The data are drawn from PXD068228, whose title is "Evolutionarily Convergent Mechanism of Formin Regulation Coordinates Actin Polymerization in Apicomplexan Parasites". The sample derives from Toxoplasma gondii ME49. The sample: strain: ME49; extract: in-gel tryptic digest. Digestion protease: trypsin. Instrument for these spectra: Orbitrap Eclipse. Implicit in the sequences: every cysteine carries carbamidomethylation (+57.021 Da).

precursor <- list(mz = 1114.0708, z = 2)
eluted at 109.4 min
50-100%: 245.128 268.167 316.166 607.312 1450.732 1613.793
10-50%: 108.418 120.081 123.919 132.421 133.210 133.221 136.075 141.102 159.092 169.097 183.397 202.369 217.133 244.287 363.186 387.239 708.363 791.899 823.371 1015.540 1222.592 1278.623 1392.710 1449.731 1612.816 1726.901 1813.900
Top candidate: FPAVSLYGGIANTLDTPFTDK
Assignment confidence: 99%
Mods: none | Formula: C103H155N23O32 | Calculated monoisotopic mass: 2226.1208 Da | Neutral mass: 2226.127 Da | Stretches of unproven order: F1-P2, V4-L6, G9-I10, A11-L14, P17-F18, T19-K21
Ion assignments: 120.081 imm F, 136.075 imm Y, 141.102 internal PA-CO, 169.097 internal PA, 217.133 a2, 245.128 b2, 268.167 internal PAV, 316.166 b3, 363.186 y3, 607.312 y5, 708.363 y6, 823.371 y7, 1222.592 y11, 1392.710 y13, 1449.731 y14, 1612.816 y15